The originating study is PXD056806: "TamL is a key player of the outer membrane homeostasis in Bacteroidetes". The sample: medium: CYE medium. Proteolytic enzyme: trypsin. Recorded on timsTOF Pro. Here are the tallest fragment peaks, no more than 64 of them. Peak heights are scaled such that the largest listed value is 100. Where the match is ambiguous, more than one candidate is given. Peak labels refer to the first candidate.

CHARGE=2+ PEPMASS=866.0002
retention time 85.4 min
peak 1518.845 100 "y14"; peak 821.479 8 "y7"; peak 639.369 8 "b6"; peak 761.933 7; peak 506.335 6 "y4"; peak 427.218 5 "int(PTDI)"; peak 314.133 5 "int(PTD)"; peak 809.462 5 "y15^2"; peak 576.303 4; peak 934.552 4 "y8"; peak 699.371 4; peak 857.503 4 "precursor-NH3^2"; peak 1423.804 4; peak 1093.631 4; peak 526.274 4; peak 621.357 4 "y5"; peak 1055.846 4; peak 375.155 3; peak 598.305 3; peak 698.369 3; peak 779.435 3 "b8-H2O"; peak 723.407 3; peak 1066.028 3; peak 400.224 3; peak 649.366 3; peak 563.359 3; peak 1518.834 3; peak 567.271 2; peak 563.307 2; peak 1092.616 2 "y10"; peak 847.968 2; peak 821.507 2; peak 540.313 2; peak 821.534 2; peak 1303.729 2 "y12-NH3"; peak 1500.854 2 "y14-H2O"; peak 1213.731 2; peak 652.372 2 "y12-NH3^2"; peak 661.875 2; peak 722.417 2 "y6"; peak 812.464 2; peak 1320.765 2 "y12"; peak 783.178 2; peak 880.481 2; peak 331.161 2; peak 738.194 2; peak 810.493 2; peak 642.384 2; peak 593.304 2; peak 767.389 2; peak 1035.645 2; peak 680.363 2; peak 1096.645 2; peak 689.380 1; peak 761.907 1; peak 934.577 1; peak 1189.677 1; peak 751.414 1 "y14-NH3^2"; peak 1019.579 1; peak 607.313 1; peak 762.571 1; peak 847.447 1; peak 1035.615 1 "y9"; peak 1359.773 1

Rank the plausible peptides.
LVPTDIGTIVTDFLVK
P(correct): 0.99

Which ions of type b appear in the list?
b6.

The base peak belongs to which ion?
The ion y14 accounts for m/z 1518.845: the last 14 residues (PTDIGTIVTDFLVK), charge 1+.

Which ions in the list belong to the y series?
y4, y5, y6, y7, y8, y9, y10, y12, y14 and y15.